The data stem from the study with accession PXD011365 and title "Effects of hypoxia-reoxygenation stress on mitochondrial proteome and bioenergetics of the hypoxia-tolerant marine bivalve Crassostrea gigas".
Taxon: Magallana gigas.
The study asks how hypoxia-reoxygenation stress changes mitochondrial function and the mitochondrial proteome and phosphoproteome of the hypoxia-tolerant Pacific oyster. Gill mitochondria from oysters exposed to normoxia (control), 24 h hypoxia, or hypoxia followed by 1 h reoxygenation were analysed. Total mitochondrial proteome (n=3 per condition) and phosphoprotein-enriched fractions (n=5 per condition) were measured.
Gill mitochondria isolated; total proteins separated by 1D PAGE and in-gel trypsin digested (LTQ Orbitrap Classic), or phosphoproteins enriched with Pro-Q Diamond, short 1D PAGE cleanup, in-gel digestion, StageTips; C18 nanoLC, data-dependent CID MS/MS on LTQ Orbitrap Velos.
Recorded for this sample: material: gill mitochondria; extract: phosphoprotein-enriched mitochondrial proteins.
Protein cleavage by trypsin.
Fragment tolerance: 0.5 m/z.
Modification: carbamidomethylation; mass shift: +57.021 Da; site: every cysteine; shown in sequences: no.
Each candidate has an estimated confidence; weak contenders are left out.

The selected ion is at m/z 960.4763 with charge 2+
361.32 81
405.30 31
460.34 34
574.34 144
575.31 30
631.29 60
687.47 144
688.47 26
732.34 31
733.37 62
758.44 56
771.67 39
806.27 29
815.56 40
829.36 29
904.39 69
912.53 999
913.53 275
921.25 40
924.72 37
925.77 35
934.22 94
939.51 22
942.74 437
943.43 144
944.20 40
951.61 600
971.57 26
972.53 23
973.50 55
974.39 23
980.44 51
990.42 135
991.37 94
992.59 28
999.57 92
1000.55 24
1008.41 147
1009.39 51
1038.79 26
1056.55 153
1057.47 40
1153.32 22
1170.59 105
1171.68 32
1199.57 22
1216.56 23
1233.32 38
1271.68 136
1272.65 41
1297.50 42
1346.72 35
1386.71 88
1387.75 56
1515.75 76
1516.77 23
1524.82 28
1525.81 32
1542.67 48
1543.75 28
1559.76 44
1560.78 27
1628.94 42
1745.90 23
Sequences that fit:
#1 QYIEDTNGSPGALNVSVR [almost certain, 99%]
Elemental formula: C81H130N24O30
Monoisotopic mass: 1918.9385 Da
Cleavages seen: 14 of 17
Order taken from the database: Q1-I3, S16-V17
Assignments: 361.32 y3, 405.30 b3, 460.34 y4, 574.34 y5, 575.31 y5 M+1, 631.29 b5-H2O, 687.47 y6, 688.47 y6 M+1, 732.34 b6-H2O, 733.37 b6-NH3, 758.44 y7, 815.56 y8, 904.39 b8-NH3, 912.53 y9, 913.53 y9 M+1, 951.61 precursor-H2O^2, 980.44 a9, 990.42 b9-H2O, 999.57 y10, 1000.55 y10 M+1, 1008.41 b9, 1009.39 b9 M+1, 1056.55 y11, 1057.47 y11 M+1, 1170.59 y12, 1171.68 y12 M+1, 1216.56 b12-NH3, 1271.68 y13, 1272.65 y13 M+1, 1346.72 b13, 1386.71 y14, 1387.75 y14 M+1, 1515.75 y15, 1516.77 y15 M+1, 1542.67 b15-NH3, 1543.75 b15-NH3 M+1, 1559.76 b15, 1560.78 b15 M+1, 1745.90 b17